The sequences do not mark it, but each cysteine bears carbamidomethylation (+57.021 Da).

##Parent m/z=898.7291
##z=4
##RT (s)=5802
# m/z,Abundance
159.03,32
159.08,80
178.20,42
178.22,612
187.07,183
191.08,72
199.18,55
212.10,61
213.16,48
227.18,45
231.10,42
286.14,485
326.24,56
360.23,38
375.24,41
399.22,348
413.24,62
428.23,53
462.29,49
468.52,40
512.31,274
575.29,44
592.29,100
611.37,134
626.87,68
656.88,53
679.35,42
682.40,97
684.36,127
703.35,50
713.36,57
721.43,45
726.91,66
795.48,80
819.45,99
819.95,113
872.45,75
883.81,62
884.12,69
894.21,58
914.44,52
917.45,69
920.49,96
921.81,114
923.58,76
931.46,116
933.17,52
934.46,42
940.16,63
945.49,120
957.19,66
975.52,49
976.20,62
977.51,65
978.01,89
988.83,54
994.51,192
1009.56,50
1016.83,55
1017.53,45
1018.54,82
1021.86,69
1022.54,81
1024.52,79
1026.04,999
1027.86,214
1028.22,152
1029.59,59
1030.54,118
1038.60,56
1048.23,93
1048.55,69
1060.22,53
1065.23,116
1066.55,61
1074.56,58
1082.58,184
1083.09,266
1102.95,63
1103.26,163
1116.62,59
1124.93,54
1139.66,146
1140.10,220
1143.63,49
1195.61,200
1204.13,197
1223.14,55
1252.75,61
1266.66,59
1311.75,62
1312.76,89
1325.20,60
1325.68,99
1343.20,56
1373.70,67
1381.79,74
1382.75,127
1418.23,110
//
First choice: DAVLLVFANK[+114.0429]QDLPNAMNAAEITDKLGLHSLR
How sure: very strong
Chemical formula: C157H259N45O49S
Bonds covered: 24 of 31
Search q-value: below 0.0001
Precursor neutral mass: 3590.887 Da
Peak annotations: 1026.04 is y19²⁺, 286.14 is b3, 399.22 is b4, 512.31 is b5, 1083.09 is y20²⁺ 13C, 1140.10 is y21²⁺, 1195.61 is y22-NH3²⁺, 1204.13 is y22²⁺, 994.51 is y26³⁺, 1082.58 is y20²⁺, 187.07 is b2, 1139.66 is y10, 611.37 is b6, 684.36 is y19³⁺, 945.49 is y25³⁺, 1065.23 is y28³⁺, 921.81 is y24³⁺, 819.95 is b14²⁺, 819.45 is y15²⁺, 682.40 is y6, 920.49 is y17²⁺, 978.01 is b17²⁺, 795.48 is y7, 159.08 is a2, 923.58 is y8, 1381.79 is y12, 626.87 is y11²⁺, 1373.70 is y24-NH3²⁺, 726.91 is y13²⁺, 977.51 is y18²⁺, 883.81 is y23³⁺, 212.10 is internal-PN, 1252.75 is y11, 1325.20 is y23²⁺, 1038.60 is y9, 199.18 is internal-LL-CO, 428.23 is internal-ANK[+114.0429], 462.29 is y8²⁺, 213.16 is internal-VL, 227.18 is internal-LL, 1017.53 is y19-NH3²⁺, 375.24 is y3, 360.23 is internal-LVF

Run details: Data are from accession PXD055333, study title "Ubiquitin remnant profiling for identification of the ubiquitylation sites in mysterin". The biological material was derived from Homo sapiens. Conditions of this sample: strain: HEK293T; material: cells; genotype: mysterin RING finger and ATPase mutant (H4014N/K2426A/K2775A) overexpression; extract: K-ε-GG ubiquitin remnant peptide enrichment. The proteins were cleaved with trypsin. Instrument used: Orbitrap Fusion Lumos. Fragmentation used: HCD.